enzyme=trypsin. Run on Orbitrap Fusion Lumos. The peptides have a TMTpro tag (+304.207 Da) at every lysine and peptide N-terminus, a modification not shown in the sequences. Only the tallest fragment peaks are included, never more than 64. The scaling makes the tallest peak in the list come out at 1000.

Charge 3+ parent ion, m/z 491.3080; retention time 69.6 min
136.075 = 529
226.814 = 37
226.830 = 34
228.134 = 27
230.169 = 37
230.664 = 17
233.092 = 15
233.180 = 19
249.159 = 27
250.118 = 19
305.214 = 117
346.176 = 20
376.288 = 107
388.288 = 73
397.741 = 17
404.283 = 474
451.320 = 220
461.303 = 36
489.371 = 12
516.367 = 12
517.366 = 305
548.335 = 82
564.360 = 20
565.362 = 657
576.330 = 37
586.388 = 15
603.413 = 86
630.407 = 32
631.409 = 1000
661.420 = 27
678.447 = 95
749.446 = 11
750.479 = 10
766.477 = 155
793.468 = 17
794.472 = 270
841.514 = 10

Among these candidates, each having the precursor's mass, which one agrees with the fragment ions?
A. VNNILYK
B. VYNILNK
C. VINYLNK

Answer: C

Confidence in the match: confident, 99%
Assignments: 136.075 is immonium Y, 228.134 is int(IN), 305.214 is intact tag, 376.288 is a1, 404.283 is b1, 451.320 is y1, 489.371 is a2, 517.366 is b2, 548.335 is y2-NH3, 565.362 is y2, 603.413 is a3, 631.409 is b3, 661.420 is y3-NH3, 678.447 is y3, 766.477 is a4, 794.472 is b4, 841.514 is y4